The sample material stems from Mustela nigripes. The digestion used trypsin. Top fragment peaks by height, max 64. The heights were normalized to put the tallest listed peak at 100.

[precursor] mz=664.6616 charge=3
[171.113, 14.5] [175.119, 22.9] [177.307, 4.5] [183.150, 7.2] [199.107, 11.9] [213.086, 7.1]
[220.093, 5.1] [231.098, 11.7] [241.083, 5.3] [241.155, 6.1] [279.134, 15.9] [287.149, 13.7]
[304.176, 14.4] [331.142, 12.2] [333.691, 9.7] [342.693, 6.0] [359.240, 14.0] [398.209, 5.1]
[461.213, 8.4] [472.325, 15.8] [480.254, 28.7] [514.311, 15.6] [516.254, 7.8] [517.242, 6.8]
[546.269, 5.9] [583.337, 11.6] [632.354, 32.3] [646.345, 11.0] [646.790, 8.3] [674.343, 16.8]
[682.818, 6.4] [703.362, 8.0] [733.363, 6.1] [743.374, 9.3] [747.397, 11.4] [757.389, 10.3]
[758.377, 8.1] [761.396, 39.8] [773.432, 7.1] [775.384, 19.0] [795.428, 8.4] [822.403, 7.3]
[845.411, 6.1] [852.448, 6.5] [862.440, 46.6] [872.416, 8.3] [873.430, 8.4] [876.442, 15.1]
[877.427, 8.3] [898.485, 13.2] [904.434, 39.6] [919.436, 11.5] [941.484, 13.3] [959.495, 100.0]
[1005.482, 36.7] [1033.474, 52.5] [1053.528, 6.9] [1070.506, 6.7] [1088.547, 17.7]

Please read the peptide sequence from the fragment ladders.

The precursor at m/z 664.6616, charge 3+, has a neutral mass of 1990.963 Da.

y-ion series, C-terminus onward, starting at 19.018 (water plus a proton):
y1 175.119: +156.101 = R
y3 359.240: +184.121 = possibly A + L/I
y4 472.325: +113.085 = L/I
y5 632.354: +160.029 = C(+57.02)
y6 761.396: +129.042 = E
y7 862.440: +101.044 = T
y8 959.495: +97.055 = P
y9 1088.547: +129.052 = E
Step from the last y ion to MH+: 903.42 = a gap of unknown composition

b ladder, starting at 1.007 for a proton, read from the N-terminus:
b2 304.176: +303.169 = possibly F + R
b4 514.311: +210.135 = possibly L/I + P
b5 674.343: +160.032 = C(+57.02)
b6 775.384: +101.041 = T
b7 904.434: +129.050 = E
b8 1033.474: +129.040 = E

Putting the steps together: <gap 303.169><gap 210.135>C[Carbamidomethyl]TEEPTEC[Carbamidomethyl]L<gap 184.121>R. This is not a full sequence. I and L are not distinguished.

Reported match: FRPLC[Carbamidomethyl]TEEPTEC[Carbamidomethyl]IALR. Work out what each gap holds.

Gap 303.169 -> FR (303.170)
Gap 210.135 -> PL (210.137)
Gap 184.121 -> AL (184.121)
Total: 1990.960 Da calculated, 1990.963 Da from the precursor.

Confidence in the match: 0.99
Matched peaks: {"171.113": "internal PT-CO", "175.119": "y1", "199.107": "internal PT", "213.086": "internal TE-H2O", "231.098": "internal TE", "287.149": "b2-NH3", "304.176": "b2", "359.240": "y3", "472.325": "y4", "480.254": "y8++", "514.311": "b4", "517.242": "b8++", "632.354": "y5", "646.345": "a5", "674.343": "b5", "747.397": "a6", "757.389": "b6-H2O", "761.396": "y6", "775.384": "b6", "845.411": "y7-NH3", "862.440": "y7", "876.442": "a7", "904.434": "b7", "941.484": "y8-H2O", "959.495": "y8", "1005.482": "a8", "1033.474": "b8", "1088.547": "y9"}